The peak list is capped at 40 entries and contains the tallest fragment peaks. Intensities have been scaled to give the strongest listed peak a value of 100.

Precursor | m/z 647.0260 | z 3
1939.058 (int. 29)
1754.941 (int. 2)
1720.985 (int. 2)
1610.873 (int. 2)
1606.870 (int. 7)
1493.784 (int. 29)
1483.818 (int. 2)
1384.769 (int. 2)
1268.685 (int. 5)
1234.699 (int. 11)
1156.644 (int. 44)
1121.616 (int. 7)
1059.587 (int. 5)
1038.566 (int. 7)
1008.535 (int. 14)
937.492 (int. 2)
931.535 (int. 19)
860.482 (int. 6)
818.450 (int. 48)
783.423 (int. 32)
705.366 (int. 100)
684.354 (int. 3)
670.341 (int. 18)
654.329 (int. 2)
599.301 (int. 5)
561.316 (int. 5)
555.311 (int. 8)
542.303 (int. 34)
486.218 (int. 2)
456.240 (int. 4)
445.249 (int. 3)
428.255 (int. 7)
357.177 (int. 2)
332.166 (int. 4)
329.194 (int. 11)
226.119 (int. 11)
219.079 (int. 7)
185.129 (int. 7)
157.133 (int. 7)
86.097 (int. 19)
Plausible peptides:
  AIAEAVDIPQILYNVPGR	0.99
Modified residues: none
Share of listed intensity explained: 88%
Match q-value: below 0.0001
Neutral mass: 1938.056 Da
Peak identities:
1939.058 (int. 29) [precursor]
1754.941 (int. 2) [y16]
1720.985 (int. 2) [unknown]
1610.873 (int. 2) [b15]
1606.870 (int. 7) [unknown]
1493.784 (int. 29) [b14-H2O]
1483.818 (int. 2) [y13]
1384.769 (int. 2) [y12]
1268.685 (int. 5) [unknown]
1234.699 (int. 11) [b12]
1156.644 (int. 44) [y10]
1121.616 (int. 7) [b11]
1059.587 (int. 5) [y9]
1038.566 (int. 7) [unknown]
1008.535 (int. 14) [b10]
937.492 (int. 2) [unknown]
931.535 (int. 19) [y8]
860.482 (int. 6) [unknown]
818.450 (int. 48) [y7]
783.423 (int. 32) [b8]
705.366 (int. 100) [y6]
684.354 (int. 3) [unknown]
670.341 (int. 18) [b7]
654.329 (int. 2) [unknown]
599.301 (int. 5) [unknown]
561.316 (int. 5) [unknown]
555.311 (int. 8) [b6]
542.303 (int. 34) [y5]
486.218 (int. 2) [unknown]
456.240 (int. 4) [b5]
445.249 (int. 3) [unknown]
428.255 (int. 7) [y4]
357.177 (int. 2) [unknown]
332.166 (int. 4) [unknown]
329.194 (int. 11) [y3]
226.119 (int. 11) [int PQ]
219.079 (int. 7) [unknown]
185.129 (int. 7) [b2]
157.133 (int. 7) [a2]
86.097 (int. 19) [imm. L/I]

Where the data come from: The sample under study is from Pseudomonas fluorescens. The sample: material: cells; medium: BHI broth; time: 24 h growth; extract: whole-cell lysate, tryptic digest. Digestion protease: trypsin. Instrument of acquisition: TripleTOF 6600.